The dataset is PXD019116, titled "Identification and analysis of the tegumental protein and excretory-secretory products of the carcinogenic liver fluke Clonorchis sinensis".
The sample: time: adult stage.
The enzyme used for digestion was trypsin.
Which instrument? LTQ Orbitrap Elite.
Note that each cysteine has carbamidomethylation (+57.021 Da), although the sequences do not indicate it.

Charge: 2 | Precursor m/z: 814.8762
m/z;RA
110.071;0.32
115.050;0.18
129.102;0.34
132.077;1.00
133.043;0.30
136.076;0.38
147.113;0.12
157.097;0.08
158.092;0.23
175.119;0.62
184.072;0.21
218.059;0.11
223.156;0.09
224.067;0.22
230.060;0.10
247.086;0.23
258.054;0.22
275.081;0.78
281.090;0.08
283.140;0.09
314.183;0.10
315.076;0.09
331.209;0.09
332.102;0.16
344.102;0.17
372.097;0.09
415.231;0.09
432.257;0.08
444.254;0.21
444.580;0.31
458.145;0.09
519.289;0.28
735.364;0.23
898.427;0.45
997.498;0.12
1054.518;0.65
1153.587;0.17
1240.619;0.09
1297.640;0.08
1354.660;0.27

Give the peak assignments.
115.050 [int(GG)] | 129.102 [int(VG-CO)] | 133.043 [imm(C(cam))] | 136.076 [imm(Y)] | 157.097 [int(VG)] | 158.092 [y1-NH3] | 175.119 [y1] | 218.059 [int(CG)] | 247.086 [a2] | 258.054 [b2-NH3] | 275.081 [b2] | 314.183 [y3-NH3] | 315.076 [b3-NH3] | 331.209 [y3] | 332.102 [b3] | 372.097 [b4-NH3] | 415.231 [y4-NH3] | 432.257 [y4] | 458.145 [b5-H2O] | 519.289 [y5] | 735.364 [y7] | 898.427 [y8] | 997.498 [y9] | 1054.518 [y10] | 1153.587 [y11] | 1240.619 [y12] | 1297.640 [y13] | 1354.660 [y14]

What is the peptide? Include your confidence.
* NCGGSVGVYSESTGVR, high

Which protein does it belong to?
alanine transaminase (CSKR_101049, A0A419QHT4, Clonorchis sinensis), residues 117 to 132.

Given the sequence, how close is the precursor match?
Computed m/z 814.8703, giving +7.2 ppm error.